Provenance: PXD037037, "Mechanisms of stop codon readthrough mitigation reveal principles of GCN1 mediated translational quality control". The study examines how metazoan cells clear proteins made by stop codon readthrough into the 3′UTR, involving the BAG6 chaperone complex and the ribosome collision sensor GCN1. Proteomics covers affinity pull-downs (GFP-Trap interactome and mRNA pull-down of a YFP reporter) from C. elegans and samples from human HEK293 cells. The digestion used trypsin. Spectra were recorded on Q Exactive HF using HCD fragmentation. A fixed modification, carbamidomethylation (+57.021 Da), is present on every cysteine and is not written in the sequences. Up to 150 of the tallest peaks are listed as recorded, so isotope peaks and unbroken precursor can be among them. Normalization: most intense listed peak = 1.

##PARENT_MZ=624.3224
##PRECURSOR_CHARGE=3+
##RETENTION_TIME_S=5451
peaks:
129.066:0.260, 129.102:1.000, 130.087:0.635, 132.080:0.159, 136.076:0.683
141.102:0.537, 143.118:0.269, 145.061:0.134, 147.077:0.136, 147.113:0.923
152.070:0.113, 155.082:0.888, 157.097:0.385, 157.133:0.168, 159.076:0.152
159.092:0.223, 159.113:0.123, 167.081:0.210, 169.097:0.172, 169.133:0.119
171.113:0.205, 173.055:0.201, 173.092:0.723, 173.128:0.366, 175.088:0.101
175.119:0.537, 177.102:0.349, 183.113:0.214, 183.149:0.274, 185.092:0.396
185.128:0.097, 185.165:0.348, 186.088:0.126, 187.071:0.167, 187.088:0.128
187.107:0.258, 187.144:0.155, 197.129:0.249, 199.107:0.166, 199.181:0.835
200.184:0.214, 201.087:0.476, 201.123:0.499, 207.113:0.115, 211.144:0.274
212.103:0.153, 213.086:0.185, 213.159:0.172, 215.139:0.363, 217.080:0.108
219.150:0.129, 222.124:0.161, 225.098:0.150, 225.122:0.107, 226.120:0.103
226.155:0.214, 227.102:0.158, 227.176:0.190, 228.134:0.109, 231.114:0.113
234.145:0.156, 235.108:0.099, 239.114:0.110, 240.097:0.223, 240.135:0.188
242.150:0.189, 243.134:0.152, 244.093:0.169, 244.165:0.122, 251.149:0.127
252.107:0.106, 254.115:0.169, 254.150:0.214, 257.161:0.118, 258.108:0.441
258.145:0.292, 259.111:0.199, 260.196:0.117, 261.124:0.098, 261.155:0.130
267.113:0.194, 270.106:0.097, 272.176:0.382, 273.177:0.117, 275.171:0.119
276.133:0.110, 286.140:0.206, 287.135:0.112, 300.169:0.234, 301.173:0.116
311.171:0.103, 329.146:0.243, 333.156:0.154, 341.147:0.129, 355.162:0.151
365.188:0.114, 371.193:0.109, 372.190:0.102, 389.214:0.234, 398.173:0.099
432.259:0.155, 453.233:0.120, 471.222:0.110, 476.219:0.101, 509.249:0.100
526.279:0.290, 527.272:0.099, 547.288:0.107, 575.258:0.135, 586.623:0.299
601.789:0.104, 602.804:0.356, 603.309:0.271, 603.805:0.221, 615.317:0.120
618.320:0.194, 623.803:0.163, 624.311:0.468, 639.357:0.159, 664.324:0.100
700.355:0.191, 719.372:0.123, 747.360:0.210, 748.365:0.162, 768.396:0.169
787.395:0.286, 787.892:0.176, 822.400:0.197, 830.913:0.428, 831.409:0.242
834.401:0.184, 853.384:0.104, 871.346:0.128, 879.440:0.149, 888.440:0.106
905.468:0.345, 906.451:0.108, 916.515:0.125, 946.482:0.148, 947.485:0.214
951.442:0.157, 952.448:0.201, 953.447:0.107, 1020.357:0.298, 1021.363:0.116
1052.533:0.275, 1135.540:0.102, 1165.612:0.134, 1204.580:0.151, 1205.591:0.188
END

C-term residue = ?
Lysine, K.

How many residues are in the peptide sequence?
Residue count: 16.

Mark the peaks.
129.102 (y1-H2O) | 130.087 (y1-NH3) | 147.113 (y1) | 183.149 (a2) | 211.144 (b2) | 257.161 (y2-H2O) | 258.145 (y2-NH3) | 275.171 (y2) | 372.190 (y3-NH3) | 389.214 (y3) | 453.233 (y7 2+) | 509.249 (y4-NH3) | 526.279 (y4) | 586.623 (y15 3+) | 618.320 (p-H2O 3+) | 639.357 (y5) | 700.355 (y11 2+) | 768.396 (y6) | 787.395 (y13 2+) | 787.892 (y13 2+ 13C) | 822.400 (y14-NH3 2+) | 830.913 (y14 2+) | 831.409 (y14 2+ 13C) | 879.440 (y15 2+) | 888.440 (y7-NH3) | 905.468 (y7) | 1052.533 (y8) | 1165.612 (y9)

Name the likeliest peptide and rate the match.
IPSSSSFLFHEIHNQK (0.99)